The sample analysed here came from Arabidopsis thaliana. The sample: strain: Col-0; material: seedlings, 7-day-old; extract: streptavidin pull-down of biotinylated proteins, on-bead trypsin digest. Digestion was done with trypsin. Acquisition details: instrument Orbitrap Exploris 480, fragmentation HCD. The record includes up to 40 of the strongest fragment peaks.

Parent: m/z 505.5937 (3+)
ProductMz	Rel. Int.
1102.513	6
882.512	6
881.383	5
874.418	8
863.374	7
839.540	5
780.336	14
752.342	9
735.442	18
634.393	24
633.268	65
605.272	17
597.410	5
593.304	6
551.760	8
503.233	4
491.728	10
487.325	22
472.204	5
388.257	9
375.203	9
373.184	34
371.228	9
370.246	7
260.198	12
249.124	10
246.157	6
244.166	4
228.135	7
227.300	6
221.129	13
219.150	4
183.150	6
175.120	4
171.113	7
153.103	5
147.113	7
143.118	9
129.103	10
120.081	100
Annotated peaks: 147.113 -> y1 +K; 260.198 -> y2 +L; 388.257 -> y3 +Q; 487.325 -> y4 +V; 244.166 -> y4(2+); 634.393 -> y5 +F; 735.442 -> y6 +T; 882.512 -> y7 +F; 373.184 -> b3 +RTD; 633.268 -> b5 +ME; 780.336 -> b6 +F; 881.383 -> b7 +T; 129.103 -> y1-H2O; 370.246 -> y3-H2O; 371.228 -> y3-NH3; 863.374 -> b7-H2O; 605.272 -> a5; 752.342 -> a6; 221.129 -> int(FT-CO); 228.135 -> int(VQ); 249.124 -> int(FT); 375.203 -> int(FVQ); 120.081 -> imm F
Proposed peptides:
- RTDMEFTFVQLK, 0.99
Calculated mass: 1513.7599 Da
Precursor error: -0.4 ppm
Explained intensity: 80%
Bonds covered: 8 of 11
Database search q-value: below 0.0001
Observed mass: 1513.759 Da